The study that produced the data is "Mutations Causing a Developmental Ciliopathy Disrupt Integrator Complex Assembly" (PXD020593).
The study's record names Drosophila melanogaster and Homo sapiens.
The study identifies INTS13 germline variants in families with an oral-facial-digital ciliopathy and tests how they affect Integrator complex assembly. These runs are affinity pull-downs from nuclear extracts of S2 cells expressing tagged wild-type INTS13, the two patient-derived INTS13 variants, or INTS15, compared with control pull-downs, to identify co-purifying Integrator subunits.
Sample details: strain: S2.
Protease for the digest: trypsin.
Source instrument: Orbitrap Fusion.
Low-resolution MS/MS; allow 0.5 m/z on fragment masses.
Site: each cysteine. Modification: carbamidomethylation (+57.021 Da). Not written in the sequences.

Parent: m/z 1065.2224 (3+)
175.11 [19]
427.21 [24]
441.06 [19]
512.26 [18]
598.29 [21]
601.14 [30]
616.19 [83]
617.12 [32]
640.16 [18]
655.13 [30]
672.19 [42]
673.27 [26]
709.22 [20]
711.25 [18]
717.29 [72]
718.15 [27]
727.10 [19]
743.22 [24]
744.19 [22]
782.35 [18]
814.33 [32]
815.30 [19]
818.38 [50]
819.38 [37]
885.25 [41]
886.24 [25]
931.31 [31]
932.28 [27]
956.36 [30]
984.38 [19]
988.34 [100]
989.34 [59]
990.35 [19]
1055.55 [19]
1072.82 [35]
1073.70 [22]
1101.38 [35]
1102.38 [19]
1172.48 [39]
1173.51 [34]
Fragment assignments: y1 at 175.11, b6-H2O at 441.06, b8 at 601.14, y6 at 616.19, y6 iso1 at 617.12, b9 at 672.19, y7 at 717.29, y7 iso1 at 718.15, b10 at 743.22, b11 at 814.33, b11 iso1 at 815.30, y8 at 818.38, b12 at 885.25, b12 iso1 at 886.24, y9 at 931.31, b13 at 956.36, y10 at 988.34, y10 iso1 at 989.34, b14 at 1055.55, y11 at 1101.38, y11 iso1 at 1102.38, y12 at 1172.48, y12 iso1 at 1173.51
Rank 1: SSAAAAAAAAAAAVAAAGGNVNAAAVALGLTTPTGGER, 0.90
Modifications: none | Monoisotopic mass: 3192.6487 Da | Precursor error: -1.0 ppm | Backbone bonds with an ion: 15 of 37 | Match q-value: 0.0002 | Taxon: Drosophila melanogaster